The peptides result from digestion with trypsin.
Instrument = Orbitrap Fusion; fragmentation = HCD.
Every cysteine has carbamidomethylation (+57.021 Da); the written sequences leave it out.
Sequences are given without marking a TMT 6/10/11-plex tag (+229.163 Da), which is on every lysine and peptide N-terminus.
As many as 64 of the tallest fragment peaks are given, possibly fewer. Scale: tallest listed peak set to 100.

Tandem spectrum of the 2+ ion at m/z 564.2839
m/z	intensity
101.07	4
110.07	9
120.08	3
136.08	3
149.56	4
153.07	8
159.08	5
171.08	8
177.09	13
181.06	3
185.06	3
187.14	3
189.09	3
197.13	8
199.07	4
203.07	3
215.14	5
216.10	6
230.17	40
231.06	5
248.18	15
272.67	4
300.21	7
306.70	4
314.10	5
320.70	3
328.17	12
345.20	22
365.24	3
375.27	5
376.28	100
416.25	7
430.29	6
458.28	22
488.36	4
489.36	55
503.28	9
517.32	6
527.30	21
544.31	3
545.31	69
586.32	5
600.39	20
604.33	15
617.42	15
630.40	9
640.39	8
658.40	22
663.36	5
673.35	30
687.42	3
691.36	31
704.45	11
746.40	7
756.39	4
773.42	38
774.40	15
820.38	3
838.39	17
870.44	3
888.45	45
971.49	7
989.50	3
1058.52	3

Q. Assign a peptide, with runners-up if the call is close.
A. WSTSM(ox)LTG, confident

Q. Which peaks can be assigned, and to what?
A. 159.08 -> y2-H2O; 177.09 -> y2; 230.17 -> tag ion; 416.25 -> b1; 503.28 -> b2; 586.32 -> b3-H2O; 604.33 -> b3; 663.36 -> a4; 673.35 -> b4-H2O; 691.36 -> b4; 774.40 -> b5-CH4SO; 820.38 -> b5-H2O; 838.39 -> b5
Likely also present: DLSIDDTSQIK (3+), giving 376.28 -> y1; 458.28 -> b2; 489.36 -> y2; 545.31 -> b3; 617.42 -> y3; 658.40 -> b4; 704.45 -> y4; 773.42 -> b5; 888.45 -> b6; 989.50 -> b7